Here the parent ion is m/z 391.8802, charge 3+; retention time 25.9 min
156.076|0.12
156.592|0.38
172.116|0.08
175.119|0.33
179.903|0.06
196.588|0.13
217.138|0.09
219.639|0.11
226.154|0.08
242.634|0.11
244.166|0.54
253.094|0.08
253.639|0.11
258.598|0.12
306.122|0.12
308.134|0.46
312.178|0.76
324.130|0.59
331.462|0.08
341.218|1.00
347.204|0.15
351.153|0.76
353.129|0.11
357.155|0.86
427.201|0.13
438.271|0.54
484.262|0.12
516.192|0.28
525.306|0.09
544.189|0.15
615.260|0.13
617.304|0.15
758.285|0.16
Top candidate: ADHPLTTPPPK, good
Monoisotopic mass: 1172.6190 Da
Error: -0.2 ppm
Bonds covered: 4 of 10
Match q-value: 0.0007
Source protein: NADH-quinone oxidoreductase subunit C/D (nuoC, Q9I0J9)
Position in protein: 488-498
Taxon: Pseudomonas aeruginosa
Annotated peaks: {"y4²⁺": 219.64, "y2-H2O": 226.15, "y2": 244.17, "internal DH": 253.09, "b3-H2O": 306.12, "b3": 324.13, "y3": 341.22, "y4": 438.27, "b6-H2O": 617.30}

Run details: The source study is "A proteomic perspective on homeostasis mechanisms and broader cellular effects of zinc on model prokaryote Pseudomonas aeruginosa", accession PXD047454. Sample source (organism): Pseudomonas aeruginosa PAO1. The sample: material: cells; medium: M9 minimal medium; time: 16 h (mid-log phase). Digest: trypsin. Instrument used: Q Exactive.